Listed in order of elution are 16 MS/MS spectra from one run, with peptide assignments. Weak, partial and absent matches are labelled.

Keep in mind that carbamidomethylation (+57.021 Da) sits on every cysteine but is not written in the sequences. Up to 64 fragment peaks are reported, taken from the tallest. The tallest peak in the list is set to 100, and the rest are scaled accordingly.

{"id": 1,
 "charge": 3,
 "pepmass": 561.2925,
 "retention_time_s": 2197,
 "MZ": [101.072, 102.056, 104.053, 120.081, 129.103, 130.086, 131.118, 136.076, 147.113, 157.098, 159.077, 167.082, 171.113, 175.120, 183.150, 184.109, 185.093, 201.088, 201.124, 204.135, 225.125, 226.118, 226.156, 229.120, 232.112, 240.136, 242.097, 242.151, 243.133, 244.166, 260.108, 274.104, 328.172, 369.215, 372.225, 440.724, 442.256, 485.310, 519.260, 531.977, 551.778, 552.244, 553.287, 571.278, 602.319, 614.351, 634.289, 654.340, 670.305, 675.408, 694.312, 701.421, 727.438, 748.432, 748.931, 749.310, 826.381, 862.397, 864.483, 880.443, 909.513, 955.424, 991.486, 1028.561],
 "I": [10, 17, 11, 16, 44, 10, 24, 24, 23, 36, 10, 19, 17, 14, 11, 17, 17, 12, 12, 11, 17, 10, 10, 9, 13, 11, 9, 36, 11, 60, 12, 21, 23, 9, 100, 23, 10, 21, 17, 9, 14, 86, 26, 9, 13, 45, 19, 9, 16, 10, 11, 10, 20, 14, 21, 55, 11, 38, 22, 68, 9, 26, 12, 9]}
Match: GRNPQTGDEIEIPAGK
Certainty: very strong, 99%
Precursor error: +7.5 ppm
Matched peaks:
y1: 147.113
y2: 204.135
y4: 372.225
y5: 485.310
y6: 614.351
y7: 727.438
b3: 328.172
b5: 553.287
b6: 654.340
b8: 826.381
b9: 955.424
y1-H2O: 129.103
y1-NH3: 130.086
int PAG: 226.118
int TGD: 274.104
imm(Q): 101.072
imm(E): 102.056

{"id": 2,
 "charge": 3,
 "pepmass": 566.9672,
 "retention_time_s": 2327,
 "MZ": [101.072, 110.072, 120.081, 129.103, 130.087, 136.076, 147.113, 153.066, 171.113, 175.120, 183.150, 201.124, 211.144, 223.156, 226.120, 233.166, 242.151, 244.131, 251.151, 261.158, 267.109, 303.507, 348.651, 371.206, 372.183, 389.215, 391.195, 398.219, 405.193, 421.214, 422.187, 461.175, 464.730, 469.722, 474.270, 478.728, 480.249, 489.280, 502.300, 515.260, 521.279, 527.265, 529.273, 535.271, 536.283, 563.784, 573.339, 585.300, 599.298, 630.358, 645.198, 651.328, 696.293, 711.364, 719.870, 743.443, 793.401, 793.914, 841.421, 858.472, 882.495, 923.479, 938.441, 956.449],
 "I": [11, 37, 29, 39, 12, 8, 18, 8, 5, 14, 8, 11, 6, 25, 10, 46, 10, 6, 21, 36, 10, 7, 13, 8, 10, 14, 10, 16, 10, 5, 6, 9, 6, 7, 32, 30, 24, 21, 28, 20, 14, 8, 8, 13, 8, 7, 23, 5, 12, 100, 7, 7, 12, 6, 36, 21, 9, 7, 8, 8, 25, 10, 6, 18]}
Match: LFHEKDADLGALQNK
Certainty: very strong, 99%
Precursor error: +3.6 ppm
Matched peaks:
y1: 147.113
y3: 389.215
y4: 502.300
y5: 573.339
y6: 630.358
y7: 743.443
y8: 858.472
y13(3+): 480.249
y14(2+): 793.401
y14(3+): 529.273
b2: 261.158
b3: 398.219
b4: 527.265
b7: 841.421
b7(2+): 421.214
b8: 956.449
b8(2+): 478.728
b9(2+): 535.271
b10(2+): 563.784
b11(2+): 599.298
b13(2+): 719.870
y1-H2O: 129.103
y1-NH3: 130.087
y2-NH3: 244.131
y3-H2O: 371.206
b8-H2O: 938.441
b8-H2O(2+): 469.722
b13-NH3(2+): 711.364
a2: 233.166
int LG: 171.113
int LQ: 242.151
int HE: 267.109
imm(Q): 101.072
imm(H): 110.072
imm(F): 120.081

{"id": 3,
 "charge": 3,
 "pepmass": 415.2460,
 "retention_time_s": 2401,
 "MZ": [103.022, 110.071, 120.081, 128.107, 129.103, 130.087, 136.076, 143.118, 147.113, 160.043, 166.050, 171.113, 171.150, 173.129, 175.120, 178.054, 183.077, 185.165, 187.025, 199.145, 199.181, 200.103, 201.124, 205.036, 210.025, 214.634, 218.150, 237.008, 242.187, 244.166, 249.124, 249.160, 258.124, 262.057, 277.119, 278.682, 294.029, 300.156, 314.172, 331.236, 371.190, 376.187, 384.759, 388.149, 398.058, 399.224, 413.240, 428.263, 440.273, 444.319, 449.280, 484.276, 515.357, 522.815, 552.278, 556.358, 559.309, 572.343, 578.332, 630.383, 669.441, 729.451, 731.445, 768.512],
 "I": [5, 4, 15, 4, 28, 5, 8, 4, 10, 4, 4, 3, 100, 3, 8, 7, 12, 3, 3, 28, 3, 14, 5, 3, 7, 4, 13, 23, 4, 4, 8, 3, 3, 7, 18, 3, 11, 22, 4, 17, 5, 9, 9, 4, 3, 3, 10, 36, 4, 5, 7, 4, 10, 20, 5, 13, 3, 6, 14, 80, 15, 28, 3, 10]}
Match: AQFEVIKPGVR
Certainty: very strong, 99%
Precursor error: +6.2 ppm
Matched peaks:
y1: 175.120
y4: 428.263
y4(2+): 214.634
y5: 556.358
y5(2+): 278.682
y6: 669.441
y7: 768.512
y7(2+): 384.759
y8(2+): 449.280
y9(2+): 522.815
b2: 200.103
y8-H2O(2+): 440.273
y10-NH3(2+): 578.332
b2-NH3: 183.077
int FEV: 376.187
imm(F): 120.081

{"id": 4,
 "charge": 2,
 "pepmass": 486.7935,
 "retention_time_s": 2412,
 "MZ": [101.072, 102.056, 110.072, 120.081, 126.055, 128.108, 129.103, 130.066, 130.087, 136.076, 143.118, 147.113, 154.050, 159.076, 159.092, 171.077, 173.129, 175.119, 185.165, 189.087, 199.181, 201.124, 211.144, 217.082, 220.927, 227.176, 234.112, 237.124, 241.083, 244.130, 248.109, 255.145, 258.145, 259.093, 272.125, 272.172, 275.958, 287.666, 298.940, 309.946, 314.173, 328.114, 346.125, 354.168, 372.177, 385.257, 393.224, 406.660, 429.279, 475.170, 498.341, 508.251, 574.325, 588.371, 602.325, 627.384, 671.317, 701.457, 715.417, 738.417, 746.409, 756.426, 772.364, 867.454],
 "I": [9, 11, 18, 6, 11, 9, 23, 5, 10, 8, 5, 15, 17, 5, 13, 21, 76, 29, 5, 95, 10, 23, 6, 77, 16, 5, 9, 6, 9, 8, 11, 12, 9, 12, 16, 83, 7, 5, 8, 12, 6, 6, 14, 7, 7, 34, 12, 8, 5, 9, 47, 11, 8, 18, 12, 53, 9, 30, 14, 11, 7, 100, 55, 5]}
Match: DGVLAELKK
Certainty: strong, 90%
Precursor error: +7.5 ppm
Matched peaks:
y1: 147.113
y5: 588.371
y6: 701.457
y8(2+): 429.279
b3: 272.125
y1-H2O: 129.103
y1-NH3: 130.087
a3: 244.130
imm(E): 102.056

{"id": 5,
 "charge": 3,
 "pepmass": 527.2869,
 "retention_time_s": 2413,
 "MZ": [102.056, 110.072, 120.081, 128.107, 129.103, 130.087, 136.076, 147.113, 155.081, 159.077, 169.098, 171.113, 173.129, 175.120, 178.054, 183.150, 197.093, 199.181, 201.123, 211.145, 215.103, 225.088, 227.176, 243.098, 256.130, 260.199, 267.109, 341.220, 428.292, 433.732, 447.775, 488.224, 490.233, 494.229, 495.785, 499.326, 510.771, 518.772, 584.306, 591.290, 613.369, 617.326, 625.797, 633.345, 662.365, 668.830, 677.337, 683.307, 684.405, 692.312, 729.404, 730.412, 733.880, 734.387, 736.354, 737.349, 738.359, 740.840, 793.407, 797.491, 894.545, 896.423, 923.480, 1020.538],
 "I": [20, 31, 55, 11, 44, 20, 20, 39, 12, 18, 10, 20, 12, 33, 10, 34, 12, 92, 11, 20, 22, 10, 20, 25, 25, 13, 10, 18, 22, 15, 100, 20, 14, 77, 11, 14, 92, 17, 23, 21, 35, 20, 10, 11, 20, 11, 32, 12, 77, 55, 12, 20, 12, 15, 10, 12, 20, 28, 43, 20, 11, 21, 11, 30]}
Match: IIDAFPGHQQGQIR
Certainty: very strong, 99%
Precursor error: +7.7 ppm
Matched peaks:
y1: 175.120
y6: 729.404
y7(2+): 433.732
y8: 923.480
y9: 1020.538
y9(2+): 510.771
y10(2+): 584.306
y12(2+): 677.337
y13(2+): 733.880
b2: 227.176
y12-NH3(2+): 668.830
a2: 199.181
imm(H): 110.072
imm(F): 120.081
y13(2+) 13C: 734.387

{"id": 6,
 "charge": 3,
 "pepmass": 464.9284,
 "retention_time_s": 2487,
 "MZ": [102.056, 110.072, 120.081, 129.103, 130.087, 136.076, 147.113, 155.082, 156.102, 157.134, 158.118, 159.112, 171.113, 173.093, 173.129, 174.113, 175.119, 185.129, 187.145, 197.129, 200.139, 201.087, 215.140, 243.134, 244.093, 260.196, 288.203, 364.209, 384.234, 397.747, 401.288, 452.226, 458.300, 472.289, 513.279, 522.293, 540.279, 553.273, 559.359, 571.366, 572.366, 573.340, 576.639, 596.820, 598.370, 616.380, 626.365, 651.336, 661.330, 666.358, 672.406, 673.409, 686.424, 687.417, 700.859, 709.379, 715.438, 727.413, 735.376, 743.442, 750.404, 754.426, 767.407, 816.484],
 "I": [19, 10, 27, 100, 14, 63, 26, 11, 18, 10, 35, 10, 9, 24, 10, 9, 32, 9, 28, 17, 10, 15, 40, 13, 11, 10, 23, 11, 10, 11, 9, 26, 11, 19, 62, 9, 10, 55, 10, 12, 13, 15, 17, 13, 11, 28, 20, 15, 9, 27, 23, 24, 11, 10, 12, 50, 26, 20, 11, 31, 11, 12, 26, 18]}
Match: RINELTLTYNR
Certainty: very strong, 99%
Precursor error: +8.1 ppm
Matched peaks:
y1: 175.119
y3: 452.226
y4: 553.273
y5: 666.358
y6: 767.407
b3: 384.234
b4: 513.279
b5: 626.365
b6: 727.413
b6(2+): 364.209
a5: 598.370
imm(E): 102.056
imm(Y): 136.076

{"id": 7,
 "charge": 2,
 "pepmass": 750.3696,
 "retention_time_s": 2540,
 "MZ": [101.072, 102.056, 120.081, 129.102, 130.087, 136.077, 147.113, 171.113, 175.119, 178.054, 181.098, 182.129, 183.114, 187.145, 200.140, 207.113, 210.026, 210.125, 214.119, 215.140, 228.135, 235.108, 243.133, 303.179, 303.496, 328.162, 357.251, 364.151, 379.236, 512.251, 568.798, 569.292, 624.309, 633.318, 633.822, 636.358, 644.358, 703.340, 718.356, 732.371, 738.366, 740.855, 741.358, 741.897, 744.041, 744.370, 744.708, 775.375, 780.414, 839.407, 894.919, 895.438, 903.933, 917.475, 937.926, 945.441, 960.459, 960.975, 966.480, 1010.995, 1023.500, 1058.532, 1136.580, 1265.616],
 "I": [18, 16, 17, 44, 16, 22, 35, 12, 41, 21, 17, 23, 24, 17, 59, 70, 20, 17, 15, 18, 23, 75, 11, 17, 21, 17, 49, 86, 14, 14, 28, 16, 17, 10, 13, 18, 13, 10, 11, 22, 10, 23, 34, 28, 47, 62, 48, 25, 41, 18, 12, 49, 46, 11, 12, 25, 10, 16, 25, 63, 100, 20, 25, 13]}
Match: SFELGADGSGGPHLR
Certainty: very strong, 99%
Precursor error: +5.5 ppm
Matched peaks:
y1: 175.119
y6: 636.358
y8: 780.414
y9: 895.438
y10: 966.480
y11: 1023.500
y11(2+): 512.251
y12: 1136.580
y12(2+): 568.798
y13: 1265.616
y13(2+): 633.318
b2: 235.108
b3: 364.151
y13-H2O(2+): 624.309
a2: 207.113
p-H2O(2+): 741.358
imm(E): 102.056
imm(F): 120.081
y13(2+) 13C: 633.822

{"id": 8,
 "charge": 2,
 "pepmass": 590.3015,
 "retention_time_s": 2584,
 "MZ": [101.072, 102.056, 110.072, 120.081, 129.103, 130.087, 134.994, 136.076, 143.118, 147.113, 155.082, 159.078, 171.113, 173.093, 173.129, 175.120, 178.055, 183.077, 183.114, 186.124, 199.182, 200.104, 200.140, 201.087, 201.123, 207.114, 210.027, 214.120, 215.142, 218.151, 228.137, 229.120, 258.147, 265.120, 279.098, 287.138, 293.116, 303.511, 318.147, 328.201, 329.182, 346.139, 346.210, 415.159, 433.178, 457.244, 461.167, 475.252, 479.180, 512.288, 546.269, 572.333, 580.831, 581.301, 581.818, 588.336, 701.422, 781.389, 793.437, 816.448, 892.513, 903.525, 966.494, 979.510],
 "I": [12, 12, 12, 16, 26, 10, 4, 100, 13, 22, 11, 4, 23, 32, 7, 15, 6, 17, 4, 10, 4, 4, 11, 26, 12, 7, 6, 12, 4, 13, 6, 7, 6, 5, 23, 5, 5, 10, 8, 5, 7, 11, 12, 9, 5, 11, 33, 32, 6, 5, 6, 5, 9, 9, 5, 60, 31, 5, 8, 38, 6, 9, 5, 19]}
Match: EAYDIIEQAK
Certainty: very strong, 99%
Precursor error: +5.5 ppm
Matched peaks:
y1: 147.113
y2: 218.151
y3: 346.210
y4: 475.252
y5: 588.336
y6: 701.422
y7: 816.448
y8: 979.510
b2: 201.087
b4: 479.180
y1-H2O: 129.103
y1-NH3: 130.087
y2-H2O: 200.140
y2-NH3: 201.123
y3-H2O: 328.201
y3-NH3: 329.182
y4-H2O: 457.244
b2-H2O: 183.077
b3-H2O: 346.139
b4-H2O: 461.167
a1: 102.056
a2: 173.093
int QA: 200.104
int DI: 229.120
int YD: 279.098
imm(Q): 101.072
imm(Y): 136.076

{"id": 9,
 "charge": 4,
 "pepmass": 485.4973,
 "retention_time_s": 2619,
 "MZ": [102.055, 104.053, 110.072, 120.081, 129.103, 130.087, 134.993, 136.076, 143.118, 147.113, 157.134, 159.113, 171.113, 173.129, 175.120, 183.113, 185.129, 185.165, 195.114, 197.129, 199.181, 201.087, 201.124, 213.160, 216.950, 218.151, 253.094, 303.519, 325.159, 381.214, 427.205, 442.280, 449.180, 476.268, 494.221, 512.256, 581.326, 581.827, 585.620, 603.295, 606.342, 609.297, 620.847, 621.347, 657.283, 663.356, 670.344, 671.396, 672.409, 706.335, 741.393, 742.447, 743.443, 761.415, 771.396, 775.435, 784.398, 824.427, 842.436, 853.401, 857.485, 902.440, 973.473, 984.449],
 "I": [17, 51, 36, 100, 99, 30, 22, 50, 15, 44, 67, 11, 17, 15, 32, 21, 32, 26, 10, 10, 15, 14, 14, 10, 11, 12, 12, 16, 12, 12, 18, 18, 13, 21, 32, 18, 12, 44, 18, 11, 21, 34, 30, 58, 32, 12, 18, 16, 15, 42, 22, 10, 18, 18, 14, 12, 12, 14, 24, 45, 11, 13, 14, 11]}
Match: LAVRPTSETMFGHMYAK
Certainty: very strong, 99%
Precursor error: +5.6 ppm
Matched peaks:
y1: 147.113
y2: 218.151
y3: 381.214
y4: 512.256
y5(2+): 325.159
y6: 706.335
y7: 853.401
y7(2+): 427.205
y8: 984.449
y15(3+): 585.620
y16(3+): 609.297
b2: 185.129
y1-H2O: 129.103
y1-NH3: 130.087
y2-NH3: 201.124
a2: 157.134
int AV-CO: 143.118
int AV: 171.113
imm(E): 102.055
imm(M): 104.053
imm(H): 110.072
imm(F): 120.081
imm(Y): 136.076

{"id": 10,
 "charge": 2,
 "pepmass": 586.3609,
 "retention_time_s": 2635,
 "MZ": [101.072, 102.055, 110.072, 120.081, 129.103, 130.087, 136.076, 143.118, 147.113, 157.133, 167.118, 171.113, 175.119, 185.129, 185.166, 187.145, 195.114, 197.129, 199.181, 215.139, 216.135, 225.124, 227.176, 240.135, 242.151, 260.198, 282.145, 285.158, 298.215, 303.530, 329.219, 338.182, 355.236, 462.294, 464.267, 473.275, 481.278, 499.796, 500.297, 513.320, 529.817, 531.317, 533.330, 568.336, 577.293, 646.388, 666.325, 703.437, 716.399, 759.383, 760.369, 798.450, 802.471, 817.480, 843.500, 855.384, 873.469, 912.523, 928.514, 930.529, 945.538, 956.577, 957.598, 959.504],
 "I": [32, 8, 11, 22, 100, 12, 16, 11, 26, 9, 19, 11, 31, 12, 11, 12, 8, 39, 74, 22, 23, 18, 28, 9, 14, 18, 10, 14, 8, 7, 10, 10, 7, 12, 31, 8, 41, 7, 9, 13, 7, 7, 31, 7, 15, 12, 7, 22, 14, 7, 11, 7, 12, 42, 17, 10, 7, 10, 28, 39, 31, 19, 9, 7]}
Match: SKLAQLAAEKL
Certainty: moderate, 70%
Other candidates: TILNVVTPVSK as its M+1 isotope, very weak, 15%; other, very weak, 15%
Matched peaks (first sequence):
y2: 260.198
y5: 531.317
y8: 843.500
y9: 956.577
b2: 216.135
b3: 329.219
b9: 912.523
imm(Q): 101.072
imm(E): 102.055

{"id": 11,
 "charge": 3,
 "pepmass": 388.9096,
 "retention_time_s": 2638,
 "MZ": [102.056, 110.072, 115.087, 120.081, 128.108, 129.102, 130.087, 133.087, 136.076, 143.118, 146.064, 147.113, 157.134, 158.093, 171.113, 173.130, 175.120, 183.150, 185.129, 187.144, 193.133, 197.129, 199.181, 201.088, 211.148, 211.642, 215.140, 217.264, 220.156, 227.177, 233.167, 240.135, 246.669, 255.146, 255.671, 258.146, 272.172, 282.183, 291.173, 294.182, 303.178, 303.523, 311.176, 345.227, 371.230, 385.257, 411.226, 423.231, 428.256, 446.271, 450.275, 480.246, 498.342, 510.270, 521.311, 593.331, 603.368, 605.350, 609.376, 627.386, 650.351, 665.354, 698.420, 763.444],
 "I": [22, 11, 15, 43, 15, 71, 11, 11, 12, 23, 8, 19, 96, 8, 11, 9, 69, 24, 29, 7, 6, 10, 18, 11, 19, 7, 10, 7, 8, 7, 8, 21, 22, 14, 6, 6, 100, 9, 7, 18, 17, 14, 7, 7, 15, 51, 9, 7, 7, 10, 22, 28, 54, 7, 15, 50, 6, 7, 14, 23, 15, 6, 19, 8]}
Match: QKPIAELLPR
Certainty: very strong, 99%
Precursor error: +3.7 ppm
Matched peaks:
y1: 175.120
y2: 272.172
y3: 385.257
y3(2+): 193.133
y4: 498.342
y5: 627.386
y6: 698.420
y8(3+): 303.523
y1-NH3: 158.093
y2-NH3: 255.146
y5-H2O: 609.376
y8-NH3(2+): 446.271
b2-NH3: 240.135
b4-NH3: 450.275
b5-NH3: 521.311
b6-NH3: 650.351
b7-NH3: 763.444
int PIA: 282.183
int PIAE: 411.226
imm(E): 102.056

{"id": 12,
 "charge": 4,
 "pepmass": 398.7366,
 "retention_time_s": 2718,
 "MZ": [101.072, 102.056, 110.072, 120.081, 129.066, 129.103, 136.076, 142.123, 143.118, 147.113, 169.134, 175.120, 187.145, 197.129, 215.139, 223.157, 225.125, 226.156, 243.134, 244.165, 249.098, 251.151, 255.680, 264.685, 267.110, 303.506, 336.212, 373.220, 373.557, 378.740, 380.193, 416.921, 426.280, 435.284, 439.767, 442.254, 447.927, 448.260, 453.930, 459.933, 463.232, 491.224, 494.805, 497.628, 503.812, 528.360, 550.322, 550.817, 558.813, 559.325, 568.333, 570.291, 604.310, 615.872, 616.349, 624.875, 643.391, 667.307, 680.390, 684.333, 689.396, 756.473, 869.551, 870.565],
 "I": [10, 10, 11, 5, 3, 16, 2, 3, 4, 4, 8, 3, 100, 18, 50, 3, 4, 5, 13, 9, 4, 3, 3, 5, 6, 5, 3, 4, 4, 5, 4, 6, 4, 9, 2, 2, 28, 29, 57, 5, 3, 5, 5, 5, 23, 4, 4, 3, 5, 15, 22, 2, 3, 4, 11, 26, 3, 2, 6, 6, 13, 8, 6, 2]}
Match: TLEIEHLLDRKPK
Certainty: very strong, 99%
Precursor error: +5.0 ppm
Matched peaks:
y1: 147.113
y2: 244.165
y4: 528.360
y4(2+): 264.685
y5: 643.391
y6: 756.473
y6(2+): 378.740
y7: 869.551
y7(2+): 435.284
y8(2+): 503.812
y8(3+): 336.212
y9(2+): 568.333
y10(2+): 624.875
y10(3+): 416.921
y11(2+): 689.396
y11(3+): 459.933
y12(3+): 497.628
b2: 215.139
y1-H2O: 129.103
y2-H2O: 226.156
y7-H2O(2+): 426.280
y8-H2O(2+): 494.805
y9-H2O(2+): 559.325
y10-H2O(2+): 615.872
y11-H2O(2+): 680.390
b2-H2O: 197.129
a2: 187.145
int HL-CO: 223.157
int LE-H2O: 225.125
int LE: 243.134
int EH-H2O: 249.098
int HL: 251.151
int EH: 267.110
int IEH: 380.193
imm(E): 102.056
imm(H): 110.072

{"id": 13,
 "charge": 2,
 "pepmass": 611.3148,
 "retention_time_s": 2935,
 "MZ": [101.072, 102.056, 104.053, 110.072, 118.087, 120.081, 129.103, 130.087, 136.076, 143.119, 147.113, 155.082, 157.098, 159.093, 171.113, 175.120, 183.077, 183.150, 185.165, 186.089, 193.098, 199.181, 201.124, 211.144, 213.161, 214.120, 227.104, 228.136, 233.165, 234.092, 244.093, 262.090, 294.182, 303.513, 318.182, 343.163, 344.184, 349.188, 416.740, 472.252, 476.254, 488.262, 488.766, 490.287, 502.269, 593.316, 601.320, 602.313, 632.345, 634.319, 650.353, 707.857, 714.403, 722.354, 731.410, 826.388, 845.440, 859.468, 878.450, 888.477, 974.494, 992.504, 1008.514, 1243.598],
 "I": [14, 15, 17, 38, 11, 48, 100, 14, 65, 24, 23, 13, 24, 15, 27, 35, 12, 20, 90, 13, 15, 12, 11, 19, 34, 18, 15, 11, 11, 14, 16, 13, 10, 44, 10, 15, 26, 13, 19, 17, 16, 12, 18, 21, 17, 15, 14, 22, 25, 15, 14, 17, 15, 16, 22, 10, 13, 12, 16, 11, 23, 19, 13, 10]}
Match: GVGYMLKEPEV
Certainty: very strong, 99%
Precursor error: +3.2 ppm
Matched peaks:
y1: 118.087
y3: 344.184
y5: 601.320
y6: 714.403
y7: 845.440
y8: 1008.514
b2: 157.098
b3: 214.120
b8: 878.450
a2: 129.103
p-H2O(2+): 602.313
int MLKE: 502.269
imm(E): 102.056
imm(M): 104.053
imm(Y): 136.076

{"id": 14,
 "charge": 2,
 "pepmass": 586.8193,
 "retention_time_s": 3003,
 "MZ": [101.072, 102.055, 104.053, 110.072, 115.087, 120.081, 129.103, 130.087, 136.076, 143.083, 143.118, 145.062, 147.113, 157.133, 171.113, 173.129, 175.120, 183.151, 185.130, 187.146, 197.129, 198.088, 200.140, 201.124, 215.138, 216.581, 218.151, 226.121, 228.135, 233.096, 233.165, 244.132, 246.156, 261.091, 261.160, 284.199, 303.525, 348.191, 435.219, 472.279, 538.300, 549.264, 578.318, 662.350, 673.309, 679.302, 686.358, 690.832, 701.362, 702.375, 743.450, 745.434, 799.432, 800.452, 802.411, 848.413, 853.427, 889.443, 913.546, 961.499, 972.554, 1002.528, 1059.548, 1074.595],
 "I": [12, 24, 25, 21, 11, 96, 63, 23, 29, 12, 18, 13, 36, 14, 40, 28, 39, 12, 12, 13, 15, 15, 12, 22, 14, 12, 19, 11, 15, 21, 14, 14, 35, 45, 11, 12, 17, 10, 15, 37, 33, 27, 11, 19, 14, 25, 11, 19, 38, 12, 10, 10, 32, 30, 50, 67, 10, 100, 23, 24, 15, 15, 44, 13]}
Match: LGLSTYSLYR
Certainty: very strong, 99%
Precursor error: +0.3 ppm
Matched peaks:
y1: 175.120
y4: 538.300
y5: 701.362
y6: 802.411
y7: 889.443
y8: 1002.528
y9: 1059.548
b2: 171.113
b3: 284.199
b5: 472.279
a2: 143.118
imm(Y): 136.076

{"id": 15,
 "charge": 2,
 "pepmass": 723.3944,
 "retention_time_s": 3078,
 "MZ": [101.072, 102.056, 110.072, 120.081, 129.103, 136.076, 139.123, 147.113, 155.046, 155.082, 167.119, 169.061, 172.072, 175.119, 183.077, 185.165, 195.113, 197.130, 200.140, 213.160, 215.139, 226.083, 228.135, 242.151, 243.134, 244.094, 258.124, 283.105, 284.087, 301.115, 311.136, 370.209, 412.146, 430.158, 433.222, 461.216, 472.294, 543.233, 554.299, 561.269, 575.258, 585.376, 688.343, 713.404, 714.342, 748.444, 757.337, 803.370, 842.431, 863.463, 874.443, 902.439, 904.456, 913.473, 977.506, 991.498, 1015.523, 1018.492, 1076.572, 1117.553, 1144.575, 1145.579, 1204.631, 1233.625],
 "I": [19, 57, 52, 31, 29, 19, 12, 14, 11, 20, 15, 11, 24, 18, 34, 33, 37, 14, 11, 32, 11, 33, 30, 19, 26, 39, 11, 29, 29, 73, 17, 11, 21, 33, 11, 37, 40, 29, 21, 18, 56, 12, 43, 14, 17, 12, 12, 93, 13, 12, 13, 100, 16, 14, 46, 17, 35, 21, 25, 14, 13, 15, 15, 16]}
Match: VILETGLLSDEEK
Certainty: weak, 55%
Other candidates: other, weak, 45%
Matched peaks:
y1: 147.113
y9: 991.498
y11: 1233.625
b2: 213.160
y1-H2O: 129.103
a2: 185.165
imm(E): 102.056

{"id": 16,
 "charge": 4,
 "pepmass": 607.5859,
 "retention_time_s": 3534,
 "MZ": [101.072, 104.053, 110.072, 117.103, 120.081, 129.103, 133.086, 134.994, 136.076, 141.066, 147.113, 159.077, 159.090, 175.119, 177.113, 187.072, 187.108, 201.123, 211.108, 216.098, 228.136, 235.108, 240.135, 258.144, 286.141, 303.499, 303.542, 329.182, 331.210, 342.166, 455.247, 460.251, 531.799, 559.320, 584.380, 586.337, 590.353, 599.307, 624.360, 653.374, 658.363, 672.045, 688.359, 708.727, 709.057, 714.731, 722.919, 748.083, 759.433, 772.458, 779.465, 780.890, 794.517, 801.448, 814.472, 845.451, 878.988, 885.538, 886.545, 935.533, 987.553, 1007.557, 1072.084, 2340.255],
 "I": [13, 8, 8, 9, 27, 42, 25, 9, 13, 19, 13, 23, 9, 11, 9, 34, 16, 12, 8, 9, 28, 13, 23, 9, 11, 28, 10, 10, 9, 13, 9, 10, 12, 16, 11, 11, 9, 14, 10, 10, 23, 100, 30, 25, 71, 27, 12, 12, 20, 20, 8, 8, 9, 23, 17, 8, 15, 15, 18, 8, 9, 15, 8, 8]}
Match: ADVQGSLEALKGSLEKIEVEGVR
Certainty: very strong, 99%
Precursor error: +5.3 ppm
Matched peaks:
y1: 175.119
y3: 331.210
y4: 460.251
y5: 559.320
y6: 688.359
y7: 801.448
y10(2+): 586.337
y12(2+): 658.363
y15(2+): 814.472
y16(2+): 878.988
y17(2+): 935.533
y19(2+): 1007.557
y19(3+): 672.045
y20(3+): 714.731
b2: 187.072
b3: 286.141
a2: 159.077
a3: 258.144
imm(Q): 101.072

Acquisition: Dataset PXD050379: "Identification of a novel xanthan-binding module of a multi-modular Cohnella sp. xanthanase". Organism(s): Cohnella sp. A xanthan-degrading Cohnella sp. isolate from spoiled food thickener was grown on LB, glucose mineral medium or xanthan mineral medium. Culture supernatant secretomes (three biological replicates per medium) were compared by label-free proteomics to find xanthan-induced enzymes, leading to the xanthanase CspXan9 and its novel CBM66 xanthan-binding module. Conditions of this sample: strain: 56 VKM B-36720; genome: JAZDQE000000000; material: culture supernatant (secretome); extract: in-gel tryptic digest. The sample was digested using trypsin. MS2 spectra: HCD, acquired on Q Exactive HF.